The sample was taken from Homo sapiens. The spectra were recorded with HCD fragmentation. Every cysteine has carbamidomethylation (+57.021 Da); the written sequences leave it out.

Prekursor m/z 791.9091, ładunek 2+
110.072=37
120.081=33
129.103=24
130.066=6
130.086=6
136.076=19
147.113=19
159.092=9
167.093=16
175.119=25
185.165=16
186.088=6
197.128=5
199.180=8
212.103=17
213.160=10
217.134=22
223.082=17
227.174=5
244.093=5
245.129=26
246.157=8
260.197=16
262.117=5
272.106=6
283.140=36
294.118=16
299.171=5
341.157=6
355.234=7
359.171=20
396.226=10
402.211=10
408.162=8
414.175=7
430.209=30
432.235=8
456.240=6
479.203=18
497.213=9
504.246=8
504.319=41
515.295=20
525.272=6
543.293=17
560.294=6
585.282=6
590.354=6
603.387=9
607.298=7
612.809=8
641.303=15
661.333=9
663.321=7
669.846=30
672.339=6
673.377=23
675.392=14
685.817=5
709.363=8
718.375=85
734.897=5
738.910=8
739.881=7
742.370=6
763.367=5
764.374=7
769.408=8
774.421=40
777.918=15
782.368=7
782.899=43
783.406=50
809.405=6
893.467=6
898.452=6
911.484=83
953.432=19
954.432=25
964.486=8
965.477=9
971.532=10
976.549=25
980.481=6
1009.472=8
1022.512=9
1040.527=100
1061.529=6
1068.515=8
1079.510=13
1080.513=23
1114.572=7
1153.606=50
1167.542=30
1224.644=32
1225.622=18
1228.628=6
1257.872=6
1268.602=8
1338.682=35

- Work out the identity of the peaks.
  * 175.119 = y1 +R
* 246.157 = y2 +A
* 432.235 = y3 +W
* 560.294 = y4 +Q
* 673.377 = y5 +L
* 774.421 = y6 +T
* 911.484 = y7 +H
* 456.240 = y7^2
* 1040.527 = y8 +E
* 1153.606 = y9 +I
* 1224.644 = y10 +A
* 1338.682 = y11 +N
* 669.846 = y11^2
* 718.375 = y12^2 +P
* 245.129 = b2 +FP
* 359.171 = b3 +N
* 430.209 = b4 +A
* 543.293 = b5 +I
* 672.339 = b6 +E
* 809.405 = b7 +H
* 893.467 = y7-H2O
* 1022.512 = y8-H2O
* 661.333 = y11-NH3^2
* 709.363 = y12-H2O^2
* 341.157 = b3-H2O
* 217.134 = a2
* 402.211 = a4
* 515.295 = a5
* 782.899 = p-H2O^2
* 783.406 = p-NH3^2
* 186.088 = int. NA
* 212.103 = int. PN
* 283.140 = int. PNA
* 299.171 = int. NAI
* 396.226 = int. PNAI
* 110.072 = imm H
* 120.081 = imm F
* 159.092 = imm W

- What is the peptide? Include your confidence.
  FPNAIEHTLQWAR
Reliability: 99%
Alternatives: none